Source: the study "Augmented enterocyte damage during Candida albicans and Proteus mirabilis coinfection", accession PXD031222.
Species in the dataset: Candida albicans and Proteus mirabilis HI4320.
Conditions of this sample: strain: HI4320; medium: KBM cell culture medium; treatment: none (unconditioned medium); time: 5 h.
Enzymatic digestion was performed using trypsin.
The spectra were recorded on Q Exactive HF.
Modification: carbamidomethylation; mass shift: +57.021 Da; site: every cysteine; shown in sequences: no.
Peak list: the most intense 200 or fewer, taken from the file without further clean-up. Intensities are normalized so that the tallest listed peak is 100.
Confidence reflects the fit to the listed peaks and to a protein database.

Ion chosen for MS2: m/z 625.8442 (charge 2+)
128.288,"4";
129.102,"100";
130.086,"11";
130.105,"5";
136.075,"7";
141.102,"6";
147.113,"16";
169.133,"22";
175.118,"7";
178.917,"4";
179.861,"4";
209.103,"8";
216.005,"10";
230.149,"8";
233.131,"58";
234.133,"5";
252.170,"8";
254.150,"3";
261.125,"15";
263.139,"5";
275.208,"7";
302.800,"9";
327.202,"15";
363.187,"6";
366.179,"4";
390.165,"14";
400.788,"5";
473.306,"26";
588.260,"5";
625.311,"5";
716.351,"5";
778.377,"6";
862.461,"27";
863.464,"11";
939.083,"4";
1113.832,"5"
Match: M(ox)LKPYEPTKK
Certainty: 99%
Molecular formula: C57H95N13O16S
Monoisotopic mass: 1249.6740 Da
Protein match: O-antigen chain length determinant (wzz, B4F1Q0)
Protein positions: 326-335
Organism: Proteus mirabilis
Precursor neutral mass: 1249.674 Da
Peaks accounted for:
129.102	y1-H2O
130.086	y1-NH3
130.105	y1-H2O isotope
136.075	imm Y
147.113	y1
230.149	TK internal
233.131	a2
234.133	a2 isotope
261.125	b2
275.208	y2
327.202	PTK internal
390.165	PYE internal
473.306	y4
588.260	PYEPT internal
778.377	b6
862.461	y7
863.464	y7 isotope